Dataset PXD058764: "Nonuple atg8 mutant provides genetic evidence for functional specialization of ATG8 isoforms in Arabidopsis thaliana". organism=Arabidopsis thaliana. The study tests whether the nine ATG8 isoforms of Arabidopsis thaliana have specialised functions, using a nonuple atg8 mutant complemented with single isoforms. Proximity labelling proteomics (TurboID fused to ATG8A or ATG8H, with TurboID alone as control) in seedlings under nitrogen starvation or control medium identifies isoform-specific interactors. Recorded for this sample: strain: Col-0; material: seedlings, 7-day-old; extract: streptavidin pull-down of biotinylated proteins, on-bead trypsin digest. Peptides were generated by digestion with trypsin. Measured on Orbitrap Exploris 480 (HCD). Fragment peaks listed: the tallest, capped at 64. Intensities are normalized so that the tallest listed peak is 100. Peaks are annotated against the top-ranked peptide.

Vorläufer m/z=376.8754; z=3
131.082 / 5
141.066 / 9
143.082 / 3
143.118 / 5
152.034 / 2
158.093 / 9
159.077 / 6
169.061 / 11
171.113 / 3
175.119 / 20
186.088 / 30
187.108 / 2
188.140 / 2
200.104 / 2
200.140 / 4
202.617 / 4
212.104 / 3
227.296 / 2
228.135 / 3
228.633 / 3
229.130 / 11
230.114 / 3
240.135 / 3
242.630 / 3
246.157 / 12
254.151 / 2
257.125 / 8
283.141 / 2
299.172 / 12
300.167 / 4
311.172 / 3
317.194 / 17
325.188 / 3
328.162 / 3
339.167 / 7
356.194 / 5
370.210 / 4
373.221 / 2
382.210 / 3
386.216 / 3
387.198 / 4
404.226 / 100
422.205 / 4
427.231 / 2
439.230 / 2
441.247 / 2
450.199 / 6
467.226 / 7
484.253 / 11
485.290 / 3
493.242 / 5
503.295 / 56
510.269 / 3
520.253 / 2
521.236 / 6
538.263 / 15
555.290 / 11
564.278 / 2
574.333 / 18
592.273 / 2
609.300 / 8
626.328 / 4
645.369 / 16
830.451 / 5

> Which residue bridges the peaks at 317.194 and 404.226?
Here the gap is 87.032, a match for serine (S) with its residue mass of 87.032.

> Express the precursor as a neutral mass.
Mass (neutral) 1127.604 Da, computed as (m/z − 1.00728) × 3.

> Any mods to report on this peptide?
Modifications to report: none.

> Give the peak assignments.
131.08: SA-CO internal | 141.07: SA-H2O internal | 143.08: AA internal | 143.12: LG-CO internal | 158.09: a2 | 159.08: SA internal | 169.06: b2-NH3 | 171.11: LG internal | 175.12: y1 | 186.09: b2 | 187.11: VS internal | 200.10: QA internal | 200.14: NL-CO internal | 202.62: y4++ | 212.10: SAA-H2O internal | 228.14: NL internal | 229.13: y2-NH3 | 230.11: SAA internal | 246.16: y2 | 257.13: GQA internal | 299.17: b3 | 300.17: y3-NH3 | 317.19: y3 | 328.16: GQAA internal | 339.17: b4-NH3 | 356.19: b4 | 370.21: LGQA internal | 386.22: y4-H2O | 387.20: y4-NH3 | 404.23: y4 | 467.23: b5-NH3 | 484.25: b5 | 485.29: y5-H2O | 503.30: y5 | 538.26: b6-NH3 | 555.29: b6 | 574.33: y6 | 609.30: b7-NH3 | 626.33: b7 | 645.37: y7 | 830.45: y9

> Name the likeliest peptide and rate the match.
ANLGQAAVSAAR, 0.99

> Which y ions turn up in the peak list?
y1, y2, y3, y4, y5, y6, y7 and y9.

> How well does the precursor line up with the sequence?
The m/z calculates to 376.8755, so the error is -0.3 ppm.

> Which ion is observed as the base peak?
m/z 404.226: y4, the last 4 residues (SAAR), charge 1+.